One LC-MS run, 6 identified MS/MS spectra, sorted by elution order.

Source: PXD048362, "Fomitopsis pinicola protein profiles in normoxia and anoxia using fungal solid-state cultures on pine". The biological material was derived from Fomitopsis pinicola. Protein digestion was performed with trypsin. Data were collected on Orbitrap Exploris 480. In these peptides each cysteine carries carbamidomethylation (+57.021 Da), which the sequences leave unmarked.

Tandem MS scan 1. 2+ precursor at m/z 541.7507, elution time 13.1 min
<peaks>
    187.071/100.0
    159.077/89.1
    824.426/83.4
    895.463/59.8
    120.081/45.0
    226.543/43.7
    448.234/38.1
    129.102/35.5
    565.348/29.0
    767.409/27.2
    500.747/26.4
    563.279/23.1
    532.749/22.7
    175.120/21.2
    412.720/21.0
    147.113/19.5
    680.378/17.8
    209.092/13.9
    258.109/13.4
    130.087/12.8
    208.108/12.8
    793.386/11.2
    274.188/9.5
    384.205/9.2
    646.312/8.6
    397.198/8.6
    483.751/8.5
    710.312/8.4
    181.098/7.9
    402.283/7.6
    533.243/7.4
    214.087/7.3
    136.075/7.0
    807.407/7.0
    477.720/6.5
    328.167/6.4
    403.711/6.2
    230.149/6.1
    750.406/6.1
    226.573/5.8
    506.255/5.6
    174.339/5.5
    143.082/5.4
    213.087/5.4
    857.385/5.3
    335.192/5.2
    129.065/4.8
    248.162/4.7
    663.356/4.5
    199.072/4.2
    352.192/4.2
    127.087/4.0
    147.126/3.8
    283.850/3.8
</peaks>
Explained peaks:
  147.113 y1 +K
  248.162 y2 +T
  335.192 y3 +S
  506.255 y5 +GN
  563.279 y6 +G
  710.312 y7 +M[+15.9949]
  857.385 y8 +F
  477.720 y9²⁺ +P
  129.102 y1-H2O
  130.087 y1-NH3
  230.149 y2-H2O
  646.312 y7-CH4SO
  793.386 y8-CH4SO
  208.108 b2-H2O
  209.092 b2-NH3
  532.749 parent-H2O²⁺
  533.243 parent-NH3²⁺
  120.081 immonium F
Likeliest peptide: QPFM[+15.9949]GGNSTK [high, 99%]
Modifications: oxidation on M4
Share of listed intensity explained: 26%
Cleavages seen: 8 of 9
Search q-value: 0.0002
Residues the ladder does not order: G6-N7

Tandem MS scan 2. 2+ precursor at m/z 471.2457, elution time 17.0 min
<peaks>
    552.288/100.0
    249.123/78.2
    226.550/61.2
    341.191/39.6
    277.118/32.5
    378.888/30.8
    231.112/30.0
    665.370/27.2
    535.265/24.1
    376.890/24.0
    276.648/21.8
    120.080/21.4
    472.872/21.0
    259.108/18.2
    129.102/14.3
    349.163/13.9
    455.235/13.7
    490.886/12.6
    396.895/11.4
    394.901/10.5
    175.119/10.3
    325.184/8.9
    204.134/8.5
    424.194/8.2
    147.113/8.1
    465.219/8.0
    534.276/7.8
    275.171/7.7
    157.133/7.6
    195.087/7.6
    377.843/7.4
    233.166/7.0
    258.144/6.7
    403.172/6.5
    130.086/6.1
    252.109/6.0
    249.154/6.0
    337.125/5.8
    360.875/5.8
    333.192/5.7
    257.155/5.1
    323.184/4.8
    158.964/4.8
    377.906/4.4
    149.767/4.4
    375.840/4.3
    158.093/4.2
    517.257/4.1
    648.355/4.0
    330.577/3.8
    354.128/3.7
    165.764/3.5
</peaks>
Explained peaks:
  147.113 y1 +K
  204.134 y2 +G
  341.191 y3 +H
  455.235 y4 +N
  552.288 y5 +P
  276.648 y5²⁺
  665.370 y6 +L
  333.192 y6²⁺
  277.118 b2 +EF
  129.102 y1-H2O
  130.086 y1-NH3
  323.184 y3-H2O
  535.265 y5-NH3
  259.108 b2-H2O
  249.123 a2
  195.087 internal HG
  252.109 internal NH
  325.184 internal LPN
  349.163 internal PNH
  120.080 immonium F
Likeliest peptide: EFLPNHGK [high, 99%]
Modifications: none
Share of listed intensity explained: 57%
Cleavages seen: 6 of 7
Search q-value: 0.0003
Residues the ladder does not order: E1-F2

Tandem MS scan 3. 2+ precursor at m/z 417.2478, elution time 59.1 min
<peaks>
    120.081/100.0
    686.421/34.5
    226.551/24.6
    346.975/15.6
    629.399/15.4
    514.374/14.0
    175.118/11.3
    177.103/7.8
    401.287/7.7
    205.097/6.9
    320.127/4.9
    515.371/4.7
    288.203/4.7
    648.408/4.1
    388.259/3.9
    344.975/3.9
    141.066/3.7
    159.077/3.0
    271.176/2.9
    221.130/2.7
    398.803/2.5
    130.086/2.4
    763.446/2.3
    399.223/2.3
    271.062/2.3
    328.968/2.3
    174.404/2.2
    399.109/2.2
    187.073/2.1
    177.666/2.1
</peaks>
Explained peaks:
  175.118 y1 +R
  288.203 y2 +L
  401.287 y3 +I
  514.374 y4 +L
  629.399 y5 +D
  686.421 y6 +G
  205.097 b2 +FG
  320.127 b3 +D
  271.176 y2-NH3
  177.103 a2
  399.223 internal GDLI
  120.081 immonium F
Likeliest peptide: FGDLILR [high, 99%]
Modifications: none
Share of listed intensity explained: 71%
Cleavages seen: 6 of 6
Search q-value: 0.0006
Residues the ladder does not order: none

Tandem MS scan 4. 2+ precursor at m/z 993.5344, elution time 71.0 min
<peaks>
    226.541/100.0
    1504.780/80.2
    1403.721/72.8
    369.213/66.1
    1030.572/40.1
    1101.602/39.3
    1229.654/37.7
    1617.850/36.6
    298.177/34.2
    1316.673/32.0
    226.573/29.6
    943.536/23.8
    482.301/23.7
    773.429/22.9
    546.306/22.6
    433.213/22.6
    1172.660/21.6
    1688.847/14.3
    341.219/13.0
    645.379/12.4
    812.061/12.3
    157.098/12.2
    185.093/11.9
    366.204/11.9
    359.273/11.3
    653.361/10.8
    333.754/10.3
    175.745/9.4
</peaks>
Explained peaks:
  433.213 y4
  546.306 y5 +L
  645.379 y6 +V
  773.429 y7 +Q
  943.536 y9 +GI
  1030.572 y10 +S
  1101.602 y11 +A
  1172.660 y12 +A
  1229.654 y13 +G
  1316.673 y14 +S
  1403.721 y15 +S
  1504.780 y16 +T
  1617.850 y17 +L
  185.093 b2 +SP
  298.177 b3 +L
  369.213 b4 +A
  482.301 b5 +L
  157.098 a2
  341.219 a4
Likeliest peptide: SPLALTSSGAASGIQVLSNGR [high, 99%]
Modifications: none
Share of listed intensity explained: 75%
Cleavages seen: 15 of 20
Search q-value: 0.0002
Residues the ladder does not order: S1-P2, G13-I14, S18-R21

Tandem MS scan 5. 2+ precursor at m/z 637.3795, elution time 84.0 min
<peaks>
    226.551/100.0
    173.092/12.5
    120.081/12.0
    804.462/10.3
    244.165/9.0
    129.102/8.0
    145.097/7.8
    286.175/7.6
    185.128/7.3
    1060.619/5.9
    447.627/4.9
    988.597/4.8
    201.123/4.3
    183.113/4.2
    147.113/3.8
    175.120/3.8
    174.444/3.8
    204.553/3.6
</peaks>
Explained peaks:
  147.113 y1 +K
  244.165 y2 +P
  804.462 y8
  988.597 y10 +AL
  173.092 b2 +TA
  286.175 b3 +L
  129.102 y1-H2O
  145.097 a2
  120.081 immonium F
Likeliest peptide: TALALSLFGGVPK [fairly high, 90%]
Modifications: none
Share of listed intensity explained: 35%
Cleavages seen: 5 of 12
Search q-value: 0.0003
Residues the ladder does not order: T1-A2, A4-L5, S6-V11

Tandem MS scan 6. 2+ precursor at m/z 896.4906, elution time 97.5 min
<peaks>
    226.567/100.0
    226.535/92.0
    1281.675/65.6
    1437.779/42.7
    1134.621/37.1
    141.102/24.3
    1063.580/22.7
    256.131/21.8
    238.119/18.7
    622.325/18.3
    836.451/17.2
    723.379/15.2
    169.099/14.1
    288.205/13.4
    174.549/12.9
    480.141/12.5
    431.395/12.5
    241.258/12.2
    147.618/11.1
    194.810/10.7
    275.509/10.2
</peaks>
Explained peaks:
  622.325 y6
  723.379 y7 +T
  836.451 y8 +L
  1063.580 y10 +NI
  1134.621 y11 +A
  1281.675 y12 +F
  1437.779 y14 +GV
  256.131 b3 +GPT
  238.119 b3-H2O
Likeliest peptide: GPTVGVFANILTFSGGVR [fairly high, 90%]
Modifications: none
Share of listed intensity explained: 44%
Cleavages seen: 8 of 17
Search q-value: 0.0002
Residues the ladder does not order: G1-T3, G5-V6, N9-I10, F13-R18